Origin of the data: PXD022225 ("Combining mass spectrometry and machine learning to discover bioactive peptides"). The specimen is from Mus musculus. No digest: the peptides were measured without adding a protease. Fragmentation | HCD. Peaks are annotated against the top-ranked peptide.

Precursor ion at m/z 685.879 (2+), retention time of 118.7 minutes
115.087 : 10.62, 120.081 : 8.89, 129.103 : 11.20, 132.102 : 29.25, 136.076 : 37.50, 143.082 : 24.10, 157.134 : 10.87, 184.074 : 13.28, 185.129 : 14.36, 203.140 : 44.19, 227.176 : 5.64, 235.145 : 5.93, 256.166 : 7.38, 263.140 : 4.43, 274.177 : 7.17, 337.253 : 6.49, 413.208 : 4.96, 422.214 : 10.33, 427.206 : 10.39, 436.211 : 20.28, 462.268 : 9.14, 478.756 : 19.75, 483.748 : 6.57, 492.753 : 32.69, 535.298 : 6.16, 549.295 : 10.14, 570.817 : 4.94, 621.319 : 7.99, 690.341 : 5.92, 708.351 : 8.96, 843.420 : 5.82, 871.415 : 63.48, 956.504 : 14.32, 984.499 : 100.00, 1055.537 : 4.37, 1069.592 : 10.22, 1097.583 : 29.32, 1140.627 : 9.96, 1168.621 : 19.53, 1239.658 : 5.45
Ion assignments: 115.087 -> int(AA-CO) | 132.102 -> y1+ | 136.076 -> imm Y | 143.082 -> int(AA) | 185.129 -> y2-H2O+ | 203.140 -> y2+ | 227.176 -> int(LL) | 235.145 -> int(YV-CO) | 256.166 -> y3-H2O+ | 263.140 -> int(YV) | 274.177 -> y3+ | 427.206 -> b7-H2O++ | 436.211 -> b7++ | 483.748 -> b8-H2O++ | 492.753 -> b8++ | 549.295 -> b9++ | 621.319 -> b5+ | 690.341 -> b6-H2O+ | 708.351 -> b6+ | 843.420 -> a7+ | 871.415 -> b7+ | 956.504 -> a8+ | 984.499 -> b8+ | 1069.592 -> a9+ | 1097.583 -> b9+ | 1140.627 -> a10+ | 1168.621 -> b10+ | 1239.658 -> b11+
Peptide: MRYVASYLLAAL
Certainty: 99%
Alternative assignments: n/a
Modified residues: none; Elemental formula: C64H103N15O16S; Calculated monoisotopic mass: 1369.7428 Da; Matched intensity: 83%